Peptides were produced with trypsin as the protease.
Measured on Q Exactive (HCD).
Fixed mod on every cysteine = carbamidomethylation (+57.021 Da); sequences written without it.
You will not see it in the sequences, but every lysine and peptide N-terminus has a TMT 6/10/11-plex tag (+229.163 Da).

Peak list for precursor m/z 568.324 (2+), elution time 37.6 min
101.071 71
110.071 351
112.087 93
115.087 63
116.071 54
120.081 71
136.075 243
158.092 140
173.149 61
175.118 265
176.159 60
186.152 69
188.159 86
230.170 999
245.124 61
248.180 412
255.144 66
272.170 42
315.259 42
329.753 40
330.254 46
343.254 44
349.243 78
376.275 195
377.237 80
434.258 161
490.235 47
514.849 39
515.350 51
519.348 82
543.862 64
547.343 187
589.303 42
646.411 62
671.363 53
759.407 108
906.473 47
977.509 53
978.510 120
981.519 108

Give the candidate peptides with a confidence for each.
FGIVGGNSR - confident, 99%

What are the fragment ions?
175.118 y1
490.235 y5
589.303 y6
759.407 y8
377.237 b1
434.258 b2
547.343 b3
646.411 b4
158.092 y1-NH3
245.124 y2-NH3
349.243 a1
519.348 a3
112.087 immonium R-NH3
120.081 immonium F
230.170 intact tag